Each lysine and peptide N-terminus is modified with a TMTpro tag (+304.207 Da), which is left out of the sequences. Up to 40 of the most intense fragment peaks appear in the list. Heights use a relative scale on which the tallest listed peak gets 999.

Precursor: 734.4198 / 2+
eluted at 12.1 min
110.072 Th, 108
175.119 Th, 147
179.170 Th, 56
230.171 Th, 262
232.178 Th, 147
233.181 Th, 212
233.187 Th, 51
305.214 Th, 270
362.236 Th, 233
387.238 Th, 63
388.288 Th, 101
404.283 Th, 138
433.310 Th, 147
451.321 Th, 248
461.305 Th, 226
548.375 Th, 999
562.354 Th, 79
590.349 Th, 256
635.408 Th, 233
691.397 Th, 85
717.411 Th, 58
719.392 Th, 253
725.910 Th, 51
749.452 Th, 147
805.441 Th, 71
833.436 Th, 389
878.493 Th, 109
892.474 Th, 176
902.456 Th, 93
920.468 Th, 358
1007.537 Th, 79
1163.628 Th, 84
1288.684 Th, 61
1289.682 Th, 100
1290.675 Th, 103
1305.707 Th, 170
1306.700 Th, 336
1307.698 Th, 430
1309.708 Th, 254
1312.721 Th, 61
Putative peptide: GVEENSPK (99%)
Modified residues: only the fixed ones | Chemical formula: C51[13C]14H108N12[15N]4O21 | Monoisotopic mass: 1466.8226 Da | Intensity explained: 60% | Bonds covered: 7 of 7 | Source protein: Uncharacterized aarF domain-containing protein kinase 5 (Adck5, Q80V03) | Location: 111-118 | Protein's organism: Mus musculus | Order not fixed by the main ion series: none
Ion assignments: 548.38 y2 | 833.44 b5 | 920.47 b6 | 305.21 whole tag | 590.35 b3 | 719.39 b4 | 451.32 y1 | 635.41 y3 | 362.24 b1 | 461.31 b2 | 892.47 a6 | 433.31 a2 | 749.45 y4 | 878.49 y5 | 902.46 b6-H2O | 691.40 a4 | 1007.54 y6 | 562.35 a3 | 805.44 a5 | 725.91 p-NH3^2

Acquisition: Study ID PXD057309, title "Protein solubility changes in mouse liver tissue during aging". Sample organism: Mus musculus. The study examines how protein solubility changes in mouse liver with age, profiling soluble and insoluble (insolubilome) protein fractions. Liver tissue fractions from mice of different ages were TMT 18-plex labelled, pooled and fractionated, so each run holds all conditions. Conditions of this sample: run type: fraction series; material: liver; fraction: 22. The peptides result from digestion with trypsin. Fragmentation: HCD; instrument: Orbitrap Exploris 480.